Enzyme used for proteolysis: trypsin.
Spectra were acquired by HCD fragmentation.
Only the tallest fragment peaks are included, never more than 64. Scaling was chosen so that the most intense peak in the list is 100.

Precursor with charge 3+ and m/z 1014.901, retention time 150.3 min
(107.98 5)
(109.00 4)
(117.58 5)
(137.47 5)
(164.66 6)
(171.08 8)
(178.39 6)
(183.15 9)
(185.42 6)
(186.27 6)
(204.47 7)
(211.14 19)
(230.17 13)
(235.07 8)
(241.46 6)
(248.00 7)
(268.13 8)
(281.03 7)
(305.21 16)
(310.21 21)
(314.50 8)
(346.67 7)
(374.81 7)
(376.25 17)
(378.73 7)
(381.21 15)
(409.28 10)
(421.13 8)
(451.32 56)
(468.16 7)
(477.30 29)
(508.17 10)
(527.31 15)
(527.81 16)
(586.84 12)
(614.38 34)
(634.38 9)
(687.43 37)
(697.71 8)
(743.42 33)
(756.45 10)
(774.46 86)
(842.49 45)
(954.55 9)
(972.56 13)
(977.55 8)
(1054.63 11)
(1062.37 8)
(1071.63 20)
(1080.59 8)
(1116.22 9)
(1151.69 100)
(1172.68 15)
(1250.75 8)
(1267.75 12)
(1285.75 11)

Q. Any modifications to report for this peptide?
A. Yes, report a TMTpro tag on the N-terminus, oxidation on M12 and a TMTpro tag on K23.

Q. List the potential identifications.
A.
- [+304.2071]-ATPLSPTVTLSM[+15.9949]SADVPLVVEYK[+304.2071] (confidence 99%)

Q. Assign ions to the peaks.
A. int. PL-28 (183.15) | int. PL (211.14) | int. SM[+15.9949] (235.07) | tag ion (305.21) | int. VPL (310.21) | b(1) (376.25) | int. VPLV (409.28) | int. M[+15.9949]SAD (421.13) | y(1) (451.32) | b(2) (477.30) | y(2) (614.38) | b(4) (687.43) | y(3) (743.42) | b(5)-18 (756.45) | b(5) (774.46) | y(4) (842.49) | b(7)-18 (954.55) | b(7) (972.56) | b(8) (1071.63) | y(7) (1151.69) | b(9) (1172.68) | y(8) (1250.75) | b(10)-18 (1267.75) | b(10) (1285.75)

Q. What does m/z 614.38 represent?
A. Identity of m/z 614.38: y(2) - the last 2 residues (YK), charge 1+.

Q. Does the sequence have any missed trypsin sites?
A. No.